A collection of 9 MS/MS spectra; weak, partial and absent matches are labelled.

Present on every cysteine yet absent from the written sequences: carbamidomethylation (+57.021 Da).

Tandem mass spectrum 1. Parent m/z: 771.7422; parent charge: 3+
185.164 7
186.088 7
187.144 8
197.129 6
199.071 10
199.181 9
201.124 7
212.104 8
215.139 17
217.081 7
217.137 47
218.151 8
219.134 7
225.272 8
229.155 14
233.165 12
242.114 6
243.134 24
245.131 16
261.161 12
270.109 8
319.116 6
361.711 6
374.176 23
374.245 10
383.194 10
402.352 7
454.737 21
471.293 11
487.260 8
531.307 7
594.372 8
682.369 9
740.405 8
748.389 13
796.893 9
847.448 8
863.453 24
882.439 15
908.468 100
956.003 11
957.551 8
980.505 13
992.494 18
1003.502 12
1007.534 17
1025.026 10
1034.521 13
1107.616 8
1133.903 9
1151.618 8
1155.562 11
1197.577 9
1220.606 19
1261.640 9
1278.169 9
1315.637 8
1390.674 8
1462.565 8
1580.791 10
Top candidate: FILLSATVPNTYEFANWIGR with an M+1 precursor 0.90
Mods: none | Cleavages seen: 6 of 19 | Residues the ladder does not order: F1-I2, L4-T11, F14-N16, W17-R20
Peak identities:
185.164 7 n/a
186.088 7 n/a
187.144 8 n/a
197.129 6 n/a
199.071 10 n/a
199.181 9 n/a
201.124 7 n/a
212.104 8 n/a
215.139 17 n/a
217.081 7 n/a
217.137 47 n/a
218.151 8 n/a
219.134 7 n/a
225.272 8 n/a
229.155 14 n/a
233.165 12 a(2)
242.114 6 n/a
243.134 24 n/a
245.131 16 n/a
261.161 12 b(2)
270.109 8 n/a
319.116 6 n/a
361.711 6 n/a
374.176 23 n/a
374.245 10 b(3)
383.194 10 n/a
402.352 7 n/a
454.737 21 n/a
471.293 11 n/a
487.260 8 n/a
531.307 7 y(4)
594.372 8 n/a
682.369 9 n/a
740.405 8 n/a
748.389 13 n/a
796.893 9 n/a
847.448 8 n/a
863.453 24 y(7)
882.439 15 n/a
908.468 100 n/a
956.003 11 n/a
957.551 8 n/a
980.505 13 n/a
992.494 18 y(8)
1003.502 12 n/a
1007.534 17 n/a
1025.026 10 n/a
1034.521 13 n/a
1107.616 8 n/a
1133.903 9 n/a
1151.618 8 n/a
1155.562 11 y(9)
1197.577 9 n/a
1220.606 19 n/a
1261.640 9 n/a
1278.169 9 n/a
1315.637 8 n/a
1390.674 8 n/a
1462.565 8 n/a
1580.791 10 n/a

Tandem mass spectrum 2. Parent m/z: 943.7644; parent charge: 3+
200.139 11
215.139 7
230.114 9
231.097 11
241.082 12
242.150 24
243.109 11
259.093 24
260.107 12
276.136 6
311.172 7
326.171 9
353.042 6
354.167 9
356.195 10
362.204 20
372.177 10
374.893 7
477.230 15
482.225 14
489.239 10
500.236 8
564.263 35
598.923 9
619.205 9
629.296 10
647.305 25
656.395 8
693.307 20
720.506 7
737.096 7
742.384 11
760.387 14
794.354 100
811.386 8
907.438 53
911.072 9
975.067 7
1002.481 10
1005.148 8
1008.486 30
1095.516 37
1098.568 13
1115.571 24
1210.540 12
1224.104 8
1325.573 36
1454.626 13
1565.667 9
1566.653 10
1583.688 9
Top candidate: EEIQFIQNIMQEDDSTITESDSQK with an M+1 precursor 0.99
Mods: none | Cleavages seen: 18 of 23 | Residues the ladder does not order: Q7-N8, M10-Q11, S22-K24
Peak identities:
200.139 11 n/a
215.139 7 int(TI)
230.114 9 y(4)-H2O++
231.097 11 a(2)
241.082 12 b(2)-H2O
242.150 24 int(IQ)
243.109 11 int(QN)
259.093 24 b(2)
260.107 12 int(MQ)
276.136 6 int(QF)
311.172 7 n/a
326.171 9 n/a
353.042 6 n/a
354.167 9 b(3)-H2O
356.195 10 int(IQN)
362.204 20 y(3)
372.177 10 b(3)
374.893 7 n/a
477.230 15 y(4)
482.225 14 b(4)-H2O
489.239 10 n/a
500.236 8 b(4)
564.263 35 y(5)
598.923 9 n/a
619.205 9 n/a
629.296 10 b(5)-H2O
647.305 25 b(5)
656.395 8 n/a
693.307 20 y(6)
720.506 7 n/a
737.096 7 n/a
742.384 11 b(6)-H2O
760.387 14 b(6)
794.354 100 y(7)
811.386 8 n/a
907.438 53 y(8)
911.072 9 n/a
975.067 7 n/a
1002.481 10 b(8)
1005.148 8 n/a
1008.486 30 y(9)
1095.516 37 y(10)
1098.568 13 n/a
1115.571 24 b(9)
1210.540 12 y(11)
1224.104 8 n/a
1325.573 36 y(12)
1454.626 13 y(13)
1565.667 9 n/a
1566.653 10 n/a
1583.688 9 n/a

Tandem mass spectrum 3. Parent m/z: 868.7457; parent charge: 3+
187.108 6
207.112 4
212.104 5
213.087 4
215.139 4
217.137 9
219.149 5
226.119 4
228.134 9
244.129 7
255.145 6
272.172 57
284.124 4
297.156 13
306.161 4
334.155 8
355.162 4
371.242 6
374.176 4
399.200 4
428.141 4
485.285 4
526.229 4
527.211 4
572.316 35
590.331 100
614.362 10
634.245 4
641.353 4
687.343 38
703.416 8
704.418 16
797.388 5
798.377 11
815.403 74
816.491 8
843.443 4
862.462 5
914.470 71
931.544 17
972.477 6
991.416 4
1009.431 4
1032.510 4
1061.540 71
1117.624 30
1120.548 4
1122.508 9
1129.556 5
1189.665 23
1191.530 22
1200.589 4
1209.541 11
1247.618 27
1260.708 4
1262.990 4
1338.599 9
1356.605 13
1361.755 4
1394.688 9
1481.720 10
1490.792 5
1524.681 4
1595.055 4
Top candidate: SVGYSGQTDGGISFWFVQDSNVPR with an M+1 precursor 0.99
Mods: none | Cleavages seen: 14 of 23 | Residues the ladder does not order: S1-V2, Y4-G11, P23-R24
Peak identities:
187.108 6 b(2)
207.112 4 n/a
212.104 5 n/a
213.087 4 n/a
215.139 4 n/a
217.137 9 n/a
219.149 5 n/a
226.119 4 b(3)-H2O
228.134 9 int(VQ)
244.129 7 b(3)
255.145 6 y(2)-NH3
272.172 57 y(2)
284.124 4 n/a
297.156 13 n/a
306.161 4 int(FW-CO)
334.155 8 int(FW)
355.162 4 n/a
371.242 6 y(3)
374.176 4 n/a
399.200 4 y(7)-H2O++
428.141 4 n/a
485.285 4 y(4)
526.229 4 n/a
527.211 4 n/a
572.316 35 y(5)
590.331 100 n/a
614.362 10 n/a
634.245 4 n/a
641.353 4 n/a
687.343 38 y(6)
703.416 8 n/a
704.418 16 n/a
797.388 5 y(7)-H2O
798.377 11 y(7)-NH3
815.403 74 y(7)
816.491 8 n/a
843.443 4 n/a
862.462 5 n/a
914.470 71 y(8)
931.544 17 n/a
972.477 6 n/a
991.416 4 b(11)-H2O
1009.431 4 b(11)
1032.510 4 n/a
1061.540 71 y(9)
1117.624 30 n/a
1120.548 4 n/a
1122.508 9 b(12)
1129.556 5 n/a
1189.665 23 n/a
1191.530 22 b(13)-H2O
1200.589 4 n/a
1209.541 11 b(13)
1247.618 27 y(10)
1260.708 4 n/a
1262.990 4 n/a
1338.599 9 b(14)-H2O
1356.605 13 b(14)
1361.755 4 n/a
1394.688 9 y(11)
1481.720 10 y(12)
1490.792 5 n/a
1524.681 4 b(15)-H2O
1595.055 4 n/a

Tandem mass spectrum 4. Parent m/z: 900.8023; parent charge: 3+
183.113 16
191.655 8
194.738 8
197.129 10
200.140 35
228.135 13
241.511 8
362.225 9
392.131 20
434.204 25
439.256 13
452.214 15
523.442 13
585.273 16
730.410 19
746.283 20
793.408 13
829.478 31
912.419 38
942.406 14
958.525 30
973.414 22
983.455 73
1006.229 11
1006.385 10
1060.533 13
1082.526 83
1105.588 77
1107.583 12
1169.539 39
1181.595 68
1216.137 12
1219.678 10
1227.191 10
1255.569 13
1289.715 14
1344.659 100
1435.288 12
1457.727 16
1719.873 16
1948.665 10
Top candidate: QVGPSIVSTLFNIYVVASD[-18.0106]DHISTR 0.10; alternatively QVGPSIVSTLFNIYVVASDD[-18.0106]HISTR 0.10; alternatively QVGPSIVSTLFNIYVVASDDHIS[-18.0106]TR 0.05
Peak identities for the first candidate:
183.113 16 n/a
191.655 8 n/a
194.738 8 n/a
197.129 10 n/a
200.140 35 a(2)
228.135 13 b(2)
241.511 8 n/a
362.225 9 n/a
392.131 20 n/a
434.204 25 n/a
439.256 13 n/a
452.214 15 b(5)-NH3
523.442 13 n/a
585.273 16 n/a
730.410 19 n/a
746.283 20 n/a
793.408 13 n/a
829.478 31 n/a
912.419 38 y(8)
942.406 14 n/a
958.525 30 n/a
973.414 22 n/a
983.455 73 y(9)
1006.229 11 n/a
1006.385 10 n/a
1060.533 13 n/a
1082.526 83 y(10)
1105.588 77 n/a
1107.583 12 y(20)-H2O++
1169.539 39 n/a
1181.595 68 y(11)
1216.137 12 n/a
1219.678 10 n/a
1227.191 10 n/a
1255.569 13 n/a
1289.715 14 n/a
1344.659 100 y(12)
1435.288 12 n/a
1457.727 16 n/a
1719.873 16 n/a
1948.665 10 n/a

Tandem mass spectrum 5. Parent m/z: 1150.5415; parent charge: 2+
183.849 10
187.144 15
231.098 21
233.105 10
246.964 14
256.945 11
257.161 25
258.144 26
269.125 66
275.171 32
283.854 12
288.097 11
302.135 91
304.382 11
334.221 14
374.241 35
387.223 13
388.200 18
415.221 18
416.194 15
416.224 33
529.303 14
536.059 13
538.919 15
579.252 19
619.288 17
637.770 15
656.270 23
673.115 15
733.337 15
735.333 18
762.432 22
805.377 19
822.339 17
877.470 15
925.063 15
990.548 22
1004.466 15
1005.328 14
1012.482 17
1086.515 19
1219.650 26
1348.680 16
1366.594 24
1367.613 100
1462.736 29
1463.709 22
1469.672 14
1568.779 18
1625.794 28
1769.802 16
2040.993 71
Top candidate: EEPGNFYNETQLDSSTIVQK with an M+1 precursor 0.99
Mods: none | Cleavages seen: 10 of 19 | Residues the ladder does not order: P3-F6, T10-Q11, S14-I17, Q19-K20
Peak identities:
183.849 10 n/a
187.144 15 n/a
231.098 21 a(2)
233.105 10 n/a
246.964 14 n/a
256.945 11 n/a
257.161 25 y(2)-H2O
258.144 26 y(2)-NH3
269.125 66 int(PGN)
275.171 32 y(2)
283.854 12 n/a
288.097 11 n/a
302.135 91 n/a
304.382 11 n/a
334.221 14 n/a
374.241 35 y(3)
387.223 13 n/a
388.200 18 n/a
415.221 18 n/a
416.194 15 int(PGNF)
416.224 33 n/a
529.303 14 n/a
536.059 13 n/a
538.919 15 n/a
579.252 19 int(PGNFY)
619.288 17 n/a
637.770 15 n/a
656.270 23 b(6)-H2O
673.115 15 n/a
733.337 15 n/a
735.333 18 n/a
762.432 22 y(7)
805.377 19 n/a
822.339 17 n/a
877.470 15 y(8)
925.063 15 n/a
990.548 22 y(9)
1004.466 15 n/a
1005.328 14 n/a
1012.482 17 y(18)-NH3++
1086.515 19 n/a
1219.650 26 y(11)
1348.680 16 y(12)
1366.594 24 n/a
1367.613 100 n/a
1462.736 29 y(13)
1463.709 22 n/a
1469.672 14 n/a
1568.779 18 n/a
1625.794 28 y(14)
1769.802 16 n/a
2040.993 71 y(18)

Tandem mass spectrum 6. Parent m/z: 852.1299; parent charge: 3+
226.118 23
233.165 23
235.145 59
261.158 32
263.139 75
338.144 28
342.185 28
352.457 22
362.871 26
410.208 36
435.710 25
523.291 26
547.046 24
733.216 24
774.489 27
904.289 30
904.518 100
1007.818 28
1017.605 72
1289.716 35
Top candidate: YVFLLDPMLATGGSAIMATEVLIK with an M+1 precursor 0.90
Mods: none | Cleavages seen: 6 of 23 | Residues the ladder does not order: Y1-V2, L5-T11, G12-A15, M17-K24
Peak identities:
226.118 23 n/a
233.165 23 int(FL-CO)
235.145 59 a(2)
261.158 32 int(FL)
263.139 75 b(2)
338.144 28 n/a
342.185 28 int(PML)
352.457 22 n/a
362.871 26 n/a
410.208 36 b(3)
435.710 25 n/a
523.291 26 b(4)
547.046 24 n/a
733.216 24 n/a
774.489 27 n/a
904.289 30 n/a
904.518 100 y(8)
1007.818 28 n/a
1017.605 72 y(9)
1289.716 35 y(13)

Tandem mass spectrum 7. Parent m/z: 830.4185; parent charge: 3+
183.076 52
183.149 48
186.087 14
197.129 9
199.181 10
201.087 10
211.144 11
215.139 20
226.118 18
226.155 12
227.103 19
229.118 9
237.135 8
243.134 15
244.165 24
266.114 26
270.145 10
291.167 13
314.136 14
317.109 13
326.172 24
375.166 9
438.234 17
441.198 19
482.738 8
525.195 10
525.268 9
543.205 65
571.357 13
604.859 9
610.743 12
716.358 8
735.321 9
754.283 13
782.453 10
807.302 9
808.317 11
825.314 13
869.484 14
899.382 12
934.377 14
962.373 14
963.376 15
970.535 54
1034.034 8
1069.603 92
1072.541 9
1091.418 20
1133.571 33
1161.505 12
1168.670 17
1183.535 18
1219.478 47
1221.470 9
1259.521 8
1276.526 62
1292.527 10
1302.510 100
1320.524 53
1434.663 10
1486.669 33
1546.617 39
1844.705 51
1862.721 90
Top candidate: NAVHNATTATSDHVVTSPNPLSVR with an M+1 precursor 0.60; alternatively NAVHN[+0.9840]ATTATSDHVVTSPNPLSVR 0.20
Peak identities for the first candidate:
183.076 52 n/a
183.149 48 n/a
186.087 14 b(2)
197.129 9 n/a
199.181 10 n/a
201.087 10 n/a
211.144 11 n/a
215.139 20 n/a
226.118 18 n/a
226.155 12 n/a
227.103 19 n/a
229.118 9 n/a
237.135 8 n/a
243.134 15 n/a
244.165 24 n/a
266.114 26 n/a
270.145 10 n/a
291.167 13 n/a
314.136 14 n/a
317.109 13 n/a
326.172 24 n/a
375.166 9 n/a
438.234 17 n/a
441.198 19 n/a
482.738 8 n/a
525.195 10 n/a
525.268 9 n/a
543.205 65 n/a
571.357 13 y(5)
604.859 9 n/a
610.743 12 n/a
716.358 8 n/a
735.321 9 n/a
754.283 13 n/a
782.453 10 y(7)
807.302 9 n/a
808.317 11 n/a
825.314 13 n/a
869.484 14 y(8)
899.382 12 n/a
934.377 14 n/a
962.373 14 n/a
963.376 15 n/a
970.535 54 y(9)
1034.034 8 y(20)++
1069.603 92 y(10)
1072.541 9 n/a
1091.418 20 n/a
1133.571 33 n/a
1161.505 12 n/a
1168.670 17 y(11)
1183.535 18 b(12)
1219.478 47 n/a
1221.470 9 n/a
1259.521 8 n/a
1276.526 62 n/a
1292.527 10 n/a
1302.510 100 n/a
1320.524 53 n/a
1434.663 10 n/a
1486.669 33 n/a
1546.617 39 n/a
1844.705 51 n/a
1862.721 90 n/a

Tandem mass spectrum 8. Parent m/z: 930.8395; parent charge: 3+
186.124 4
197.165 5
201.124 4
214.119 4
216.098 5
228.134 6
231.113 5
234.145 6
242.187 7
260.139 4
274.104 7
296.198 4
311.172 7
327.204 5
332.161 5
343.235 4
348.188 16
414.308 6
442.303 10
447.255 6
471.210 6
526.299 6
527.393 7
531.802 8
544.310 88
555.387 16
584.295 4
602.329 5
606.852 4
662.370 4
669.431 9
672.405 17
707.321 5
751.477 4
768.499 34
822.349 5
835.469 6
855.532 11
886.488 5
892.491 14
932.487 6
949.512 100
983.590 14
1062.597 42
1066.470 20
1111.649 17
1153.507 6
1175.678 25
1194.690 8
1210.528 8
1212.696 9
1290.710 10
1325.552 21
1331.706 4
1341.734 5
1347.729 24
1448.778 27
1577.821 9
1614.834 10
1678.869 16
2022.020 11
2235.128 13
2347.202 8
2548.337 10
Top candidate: KLTVINVSQQTETGDLLGGYKPVNSK with an M+1 precursor 0.99
Mods: none | Cleavages seen: 23 of 25 | Residues the ladder does not order: K1-L2, S25-K26
Peak identities:
186.124 4 int(NV-CO)
197.165 5 n/a
201.124 4 int(TV)
214.119 4 int(NV)
216.098 5 int(SQ)
228.134 6 int(IN)
231.113 5 n/a
234.145 6 y(2)
242.187 7 b(2)
260.139 4 n/a
274.104 7 int(TGD)
296.198 4 n/a
311.172 7 int(PVN)
327.204 5 int(VIN)
332.161 5 n/a
343.235 4 b(3)
348.188 16 y(3)
414.308 6 a(4)
442.303 10 b(4)
447.255 6 y(4)
471.210 6 n/a
526.299 6 y(5)-H2O
527.393 7 a(5)
531.802 8 y(10)++
544.310 88 y(5)
555.387 16 b(5)
584.295 4 n/a
602.329 5 n/a
606.852 4 b(11)++
662.370 4 b(12)-H2O++
669.431 9 b(6)
672.405 17 y(6)
707.321 5 n/a
751.477 4 b(7)-NH3
768.499 34 b(7)
822.349 5 n/a
835.469 6 y(7)
855.532 11 b(8)
886.488 5 n/a
892.491 14 y(8)
932.487 6 y(9)-NH3
949.512 100 y(9)
983.590 14 b(9)
1062.597 42 y(10)
1066.470 20 n/a
1111.649 17 b(10)
1153.507 6 n/a
1175.678 25 y(11)
1194.690 8 b(11)-H2O
1210.528 8 n/a
1212.696 9 b(11)
1290.710 10 y(12)
1325.552 21 n/a
1331.706 4 n/a
1341.734 5 b(12)
1347.729 24 y(13)
1448.778 27 y(14)
1577.821 9 y(15)
1614.834 10 b(15)
1678.869 16 y(16)
2022.020 11 y(19)
2235.128 13 y(21)
2347.202 8 n/a
2548.337 10 y(24)

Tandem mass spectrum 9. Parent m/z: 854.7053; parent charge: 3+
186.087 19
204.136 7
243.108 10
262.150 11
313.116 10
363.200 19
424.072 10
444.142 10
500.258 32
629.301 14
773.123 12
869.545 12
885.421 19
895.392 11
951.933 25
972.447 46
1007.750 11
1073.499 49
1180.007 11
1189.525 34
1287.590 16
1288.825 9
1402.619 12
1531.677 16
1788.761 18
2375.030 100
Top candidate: GQGSNSEIEQEDVDTSQQEHTSR with an M+1 precursor 0.99
Mods: none | Cleavages seen: 13 of 22 | Residues the ladder does not order: G1-Q2, S4-I8, E9-Q10, V13-D14, S22-R23
Peak identities:
186.087 19 b(2)
204.136 7 n/a
243.108 10 b(3)
262.150 11 y(2)
313.116 10 b(4)-NH3
363.200 19 y(3)
424.072 10 n/a
444.142 10 n/a
500.258 32 y(4)
629.301 14 y(5)
773.123 12 n/a
869.545 12 n/a
885.421 19 y(7)
895.392 11 n/a
951.933 25 n/a
972.447 46 y(8)
1007.750 11 n/a
1073.499 49 y(9)
1180.007 11 y(21)-NH3++
1189.525 34 n/a
1287.590 16 y(11)
1288.825 9 n/a
1402.619 12 y(12)
1531.677 16 y(13)
1788.761 18 y(15)
2375.030 100 n/a

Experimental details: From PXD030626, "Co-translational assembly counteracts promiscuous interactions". The analysed material came from Saccharomyces cerevisiae. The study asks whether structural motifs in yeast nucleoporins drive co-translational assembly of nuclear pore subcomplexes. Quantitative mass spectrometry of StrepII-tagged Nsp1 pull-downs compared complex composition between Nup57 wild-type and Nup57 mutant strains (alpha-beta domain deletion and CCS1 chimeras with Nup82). Protein cleavage by trypsin. The experiment used Orbitrap Fusion Lumos as its mass spectrometer. Processing: isotope clusters collapsed and converted to charge 1; other peaks left as measured.